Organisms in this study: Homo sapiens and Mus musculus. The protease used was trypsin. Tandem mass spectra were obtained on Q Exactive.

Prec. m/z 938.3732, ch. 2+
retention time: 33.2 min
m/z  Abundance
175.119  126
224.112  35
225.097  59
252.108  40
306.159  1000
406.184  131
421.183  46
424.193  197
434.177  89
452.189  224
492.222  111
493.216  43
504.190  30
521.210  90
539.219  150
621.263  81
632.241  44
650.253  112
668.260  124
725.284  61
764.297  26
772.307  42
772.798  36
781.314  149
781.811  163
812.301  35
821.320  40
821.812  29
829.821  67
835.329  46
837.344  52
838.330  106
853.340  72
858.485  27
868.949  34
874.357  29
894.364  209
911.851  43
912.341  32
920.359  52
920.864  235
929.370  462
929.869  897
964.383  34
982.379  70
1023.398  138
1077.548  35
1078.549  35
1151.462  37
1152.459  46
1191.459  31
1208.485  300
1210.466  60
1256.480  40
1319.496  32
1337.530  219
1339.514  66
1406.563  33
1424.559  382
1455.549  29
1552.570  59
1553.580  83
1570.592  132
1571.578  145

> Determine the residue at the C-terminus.
Arginine [R].

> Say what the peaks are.
175.119: y1 +R
306.159: y2 +M
421.183: y3 +D
492.222: y4 +A
621.263: y5 +E
837.344: y7 +SE
894.364: y8 +G
1023.398: y9 +E
1151.462: y10 +Q
1208.485: y11 +G
1337.530: y12 +E
1424.559: y13 +S
781.314: y14(2+) +H
838.330: y15(2+) +N
452.189: b4
539.219: b5 +S
668.260: b6 +E
725.284: b7 +G
853.340: b8 +Q
982.379: b9 +E
1455.549: b14
1570.592: b15 +D
1191.459: y11-17
1319.496: y12-18
1406.563: y13-18
772.307: y14-18(2+)
772.798: y14-17(2+)
829.821: y15-17(2+)
434.177: b4-18
521.210: b5-18
650.253: b6-18
835.329: b8-18
964.383: b9-18
1552.570: b15-18
1553.580: b15-17
424.193: a4
929.370: parent-18(2+)
929.869: parent-17(2+)
225.097: internal HS
252.108: internal NH
781.811: y14(2+) iso1
1152.459: y10 iso1

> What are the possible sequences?
* EANHSEGQEGSEEADMR [0.99]

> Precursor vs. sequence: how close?
Theoretical m/z = 938.3741, thus error = -1.0 ppm.

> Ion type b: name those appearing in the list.
b4, b5, b6, b7, b8, b9, b14 and b15.

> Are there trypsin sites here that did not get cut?
No, none.

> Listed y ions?
y1, y2, y3, y4, y5, y7, y8, y9, y10, y11, y12, y13, y14 and y15.